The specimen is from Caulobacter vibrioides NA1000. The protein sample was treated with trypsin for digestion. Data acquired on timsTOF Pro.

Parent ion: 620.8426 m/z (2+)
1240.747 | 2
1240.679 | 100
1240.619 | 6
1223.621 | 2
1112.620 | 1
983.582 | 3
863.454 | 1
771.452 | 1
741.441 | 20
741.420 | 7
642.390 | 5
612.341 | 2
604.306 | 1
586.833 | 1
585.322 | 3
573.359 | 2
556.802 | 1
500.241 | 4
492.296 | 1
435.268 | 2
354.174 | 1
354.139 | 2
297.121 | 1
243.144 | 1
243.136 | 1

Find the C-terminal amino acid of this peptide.
Arginine, symbol R.

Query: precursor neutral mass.
Taking the proton mass 1.00728 off the m/z and then multiplying by 2 gives 1239.671 Da.

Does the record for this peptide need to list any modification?
No modification to report.

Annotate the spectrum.
* 573.359 = y4
* 741.441 = y6 +PA
* 435.268 = y7 2+ +K
* 983.582 = y9 +GG
* 492.296 = y9 2+
* 1112.620 = y10 +E
* 585.322 = y11 2+ +G
* 500.241 = b6
* 297.121 = b4-H2O
* 354.139 = b5-H2O
* 612.341 = prec-NH3 2+
* 1240.679 = prec
* 243.144 = int(GGK)

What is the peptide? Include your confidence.
#1 AGEGGKPAWLVR 99%

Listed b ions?
b6.

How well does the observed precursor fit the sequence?
m/z (calc) = 620.8435; error = -1.4 ppm.

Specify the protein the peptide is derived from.
Heme chaperone-apocytochrome heme-lyase (CCNA_02848, A0A0H3CBM0), residues 606 to 617.